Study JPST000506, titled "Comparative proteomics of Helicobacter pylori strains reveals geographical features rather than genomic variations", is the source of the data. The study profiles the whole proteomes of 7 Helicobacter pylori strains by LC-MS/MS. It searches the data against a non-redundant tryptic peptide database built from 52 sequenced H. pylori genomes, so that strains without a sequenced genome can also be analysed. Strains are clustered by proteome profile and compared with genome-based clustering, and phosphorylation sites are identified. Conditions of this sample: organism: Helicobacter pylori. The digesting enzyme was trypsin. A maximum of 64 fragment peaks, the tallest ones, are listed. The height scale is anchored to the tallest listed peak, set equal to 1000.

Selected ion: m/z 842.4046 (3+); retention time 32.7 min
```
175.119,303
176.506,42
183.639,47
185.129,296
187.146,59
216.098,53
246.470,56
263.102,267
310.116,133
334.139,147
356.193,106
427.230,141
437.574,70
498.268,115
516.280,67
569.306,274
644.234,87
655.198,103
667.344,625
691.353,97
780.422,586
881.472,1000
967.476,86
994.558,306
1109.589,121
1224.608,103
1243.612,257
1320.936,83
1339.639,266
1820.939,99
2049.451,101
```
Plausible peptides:
* ALFDALPC(+57.02)EHQYLFEDC(+57.02)LKR (0.90)
Molecular formula: C113H169N29O33S2
Calculated mass: 2524.1879 Da
Precursor mass error: +1.6 ppm
Intensity explained: 17%
Bond coverage: 5 of 19
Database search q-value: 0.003
From protein: Flavin-dependent thymidylate synthase (thyX, A0AAE7P780)
Protein positions: 189-208
Fragment matches: 175.119 y1, 185.129 b2, 691.353 y5, 967.476 y7, 1243.612 y9